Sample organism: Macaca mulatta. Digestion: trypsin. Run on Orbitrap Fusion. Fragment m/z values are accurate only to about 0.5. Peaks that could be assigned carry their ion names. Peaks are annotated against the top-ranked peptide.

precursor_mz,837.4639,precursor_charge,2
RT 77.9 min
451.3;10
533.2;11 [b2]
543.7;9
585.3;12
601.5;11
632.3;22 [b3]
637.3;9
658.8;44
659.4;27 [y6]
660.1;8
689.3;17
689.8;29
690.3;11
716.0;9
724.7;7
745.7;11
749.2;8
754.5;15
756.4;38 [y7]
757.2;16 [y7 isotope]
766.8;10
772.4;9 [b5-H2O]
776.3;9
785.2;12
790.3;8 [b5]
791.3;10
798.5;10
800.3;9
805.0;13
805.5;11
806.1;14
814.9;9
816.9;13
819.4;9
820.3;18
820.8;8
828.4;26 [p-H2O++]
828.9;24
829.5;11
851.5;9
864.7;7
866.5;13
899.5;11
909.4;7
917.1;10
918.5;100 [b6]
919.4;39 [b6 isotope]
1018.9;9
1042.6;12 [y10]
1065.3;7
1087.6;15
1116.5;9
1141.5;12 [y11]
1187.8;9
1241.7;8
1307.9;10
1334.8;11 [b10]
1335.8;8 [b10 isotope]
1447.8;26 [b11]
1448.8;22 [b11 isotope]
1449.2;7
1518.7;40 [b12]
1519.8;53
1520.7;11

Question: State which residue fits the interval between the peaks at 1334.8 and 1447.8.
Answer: A difference of 113.0 is observed; it matches leucine or isoleucine (L/I), residue mass 113.1.

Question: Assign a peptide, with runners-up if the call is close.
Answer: (+304.21)-EVVSAQPATFLAH
ID confidence: 99%

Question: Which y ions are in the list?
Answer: y6, y7, y10 and y11.

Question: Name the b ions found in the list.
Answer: b2, b3, b5, b6, b10, b11 and b12.

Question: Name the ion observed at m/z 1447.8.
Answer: m/z 1447.8 represents b11, namely the first 11 residues (EVVSAQPATFL), charge 1+.